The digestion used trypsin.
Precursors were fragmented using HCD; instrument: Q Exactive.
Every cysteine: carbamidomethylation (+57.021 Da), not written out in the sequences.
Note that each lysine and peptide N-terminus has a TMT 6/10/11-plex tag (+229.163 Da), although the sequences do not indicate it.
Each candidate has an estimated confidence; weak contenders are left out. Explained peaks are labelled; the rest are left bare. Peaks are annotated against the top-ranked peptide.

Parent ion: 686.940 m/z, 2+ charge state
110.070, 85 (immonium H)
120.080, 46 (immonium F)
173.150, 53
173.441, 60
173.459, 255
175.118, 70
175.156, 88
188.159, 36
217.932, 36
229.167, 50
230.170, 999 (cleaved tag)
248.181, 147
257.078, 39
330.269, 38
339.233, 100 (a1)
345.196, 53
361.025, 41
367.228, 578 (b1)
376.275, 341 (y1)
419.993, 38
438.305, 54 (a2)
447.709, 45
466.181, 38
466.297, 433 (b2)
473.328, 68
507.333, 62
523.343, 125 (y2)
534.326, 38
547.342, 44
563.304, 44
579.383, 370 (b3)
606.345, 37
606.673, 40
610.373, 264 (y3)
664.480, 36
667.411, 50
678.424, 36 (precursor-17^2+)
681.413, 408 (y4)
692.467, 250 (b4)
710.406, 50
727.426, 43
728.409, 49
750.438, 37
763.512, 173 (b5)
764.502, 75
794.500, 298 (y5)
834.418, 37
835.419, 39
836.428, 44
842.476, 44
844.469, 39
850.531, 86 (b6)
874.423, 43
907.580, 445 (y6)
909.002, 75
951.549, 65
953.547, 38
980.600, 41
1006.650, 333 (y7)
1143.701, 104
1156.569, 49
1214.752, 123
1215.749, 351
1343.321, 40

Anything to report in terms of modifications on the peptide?
No, there is none to report.

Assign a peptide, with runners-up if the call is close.
HVLLASFK
Reliability: near certain

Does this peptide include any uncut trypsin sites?
No.